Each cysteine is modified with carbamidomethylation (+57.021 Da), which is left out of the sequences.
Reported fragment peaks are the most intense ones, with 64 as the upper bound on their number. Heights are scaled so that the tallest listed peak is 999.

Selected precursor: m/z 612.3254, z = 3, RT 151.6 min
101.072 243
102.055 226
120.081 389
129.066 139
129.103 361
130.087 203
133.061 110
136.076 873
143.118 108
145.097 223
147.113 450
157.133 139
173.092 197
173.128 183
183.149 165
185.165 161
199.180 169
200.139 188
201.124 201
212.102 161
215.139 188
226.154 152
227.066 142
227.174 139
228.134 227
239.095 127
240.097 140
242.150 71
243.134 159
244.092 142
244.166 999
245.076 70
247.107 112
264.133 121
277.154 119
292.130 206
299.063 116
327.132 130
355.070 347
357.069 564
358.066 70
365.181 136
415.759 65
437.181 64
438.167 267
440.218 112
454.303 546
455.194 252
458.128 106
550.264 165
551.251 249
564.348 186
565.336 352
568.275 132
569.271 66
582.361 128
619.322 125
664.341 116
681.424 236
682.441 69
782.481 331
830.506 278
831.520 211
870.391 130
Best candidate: QYYLLEDQTVQPLPK - 99%
Modified residues: none | Elemental formula: C85H131N19O26 | Precursor mass error: +1.7 ppm | Bond coverage: 9 of 14 | From protein: Microspherule protein 1 (MCRS1, Q96EZ8) | Protein's organism: Homo sapiens | Measured neutral mass: 1833.954 Da
Explained peaks: y1 (147.113), y2 (244.166), y4 (454.303), y5 (582.361), y6 (681.424), y7 (782.481), b2 (292.130), b3 (455.194), b4 (568.275), y1-H2O (129.103), y1-NH3 (130.087), y2-H2O (226.154), y5-NH3 (565.336), b3-H2O (437.181), b3-NH3 (438.167), b4-H2O (550.264), b4-NH3 (551.251), b5-NH3 (664.341), a1 (101.072), a2 (264.133), internal-TV-CO (173.128), internal-LL-CO (199.180), internal-VQ-CO (200.139), internal-TV (201.124), internal-LE-CO (215.139), internal-ED-H2O (227.066), internal-LL (227.174), internal-VQ (228.134), internal-LE (243.134), internal-DQ (244.092), internal-ED (245.076), internal-YL (277.154), internal-YY (327.132), internal-YYL (440.218), immonium E (102.055), immonium Y (136.076)

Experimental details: The sample was prepared from Homo sapiens. Recorded for this sample: material: colorectal tissue, microdissected cells (FFPE); clinical group: adenoma. Peptides were generated by digestion with trypsin. Fragmentation method: HCD.